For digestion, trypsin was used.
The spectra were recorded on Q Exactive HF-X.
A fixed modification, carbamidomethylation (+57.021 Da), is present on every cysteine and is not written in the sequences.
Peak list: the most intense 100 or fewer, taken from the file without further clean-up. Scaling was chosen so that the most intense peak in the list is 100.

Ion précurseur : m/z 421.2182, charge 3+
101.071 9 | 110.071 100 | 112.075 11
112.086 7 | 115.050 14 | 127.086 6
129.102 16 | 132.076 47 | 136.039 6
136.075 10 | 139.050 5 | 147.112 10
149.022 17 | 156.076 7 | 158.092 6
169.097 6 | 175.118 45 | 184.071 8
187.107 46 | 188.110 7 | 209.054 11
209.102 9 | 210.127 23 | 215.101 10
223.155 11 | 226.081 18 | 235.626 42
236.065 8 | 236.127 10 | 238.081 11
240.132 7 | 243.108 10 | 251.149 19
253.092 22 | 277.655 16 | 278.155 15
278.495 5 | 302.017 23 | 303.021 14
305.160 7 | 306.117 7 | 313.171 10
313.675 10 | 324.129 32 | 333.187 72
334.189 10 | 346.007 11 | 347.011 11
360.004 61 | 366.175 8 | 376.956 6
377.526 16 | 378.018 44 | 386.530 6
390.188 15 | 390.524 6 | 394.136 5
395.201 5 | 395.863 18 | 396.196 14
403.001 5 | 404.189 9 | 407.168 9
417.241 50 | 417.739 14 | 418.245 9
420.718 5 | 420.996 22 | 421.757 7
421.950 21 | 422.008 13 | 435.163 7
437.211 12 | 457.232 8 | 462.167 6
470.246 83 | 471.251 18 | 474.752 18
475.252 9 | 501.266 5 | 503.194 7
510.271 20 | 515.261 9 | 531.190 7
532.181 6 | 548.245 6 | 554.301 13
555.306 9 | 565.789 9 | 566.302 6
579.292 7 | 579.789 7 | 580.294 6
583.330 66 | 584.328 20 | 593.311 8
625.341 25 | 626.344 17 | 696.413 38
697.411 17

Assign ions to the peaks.
y1 at 175.118, y3 at 333.187, y4 at 470.246, y4++ at 235.626, y5 at 583.330, y6 at 696.413, y7++ at 417.241, y8++ at 474.752, y9++ at 510.271, b2 at 243.108, y1-NH3 at 158.092, y5-NH3 at 566.302, y9-H2O++ at 501.266, y10-NH3++ at 565.789, b2-NH3 at 226.081, int. HL-CO at 223.155, int. HL at 251.149, int. DH at 253.092, int. ADH at 324.129, int. DHL at 366.175, int. ADHL at 437.211, imm. Q at 101.071, imm. H at 110.071, imm. R-NH3 at 112.086, y4++ M+1 at 236.127, y3 M+1 at 334.189, y7++ M+1 at 417.739, y7++ M+2 at 418.245, y4 M+1 at 471.251, y8++ M+1 at 475.252, y5 M+1 at 584.328, y6 M+1 at 697.411

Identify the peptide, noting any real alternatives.
NQADHLIHGTR, near certain

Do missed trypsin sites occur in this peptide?
No missed sites.

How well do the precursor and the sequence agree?
Compared with the calculated m/z (421.2181), the error amounts to +0.3 ppm.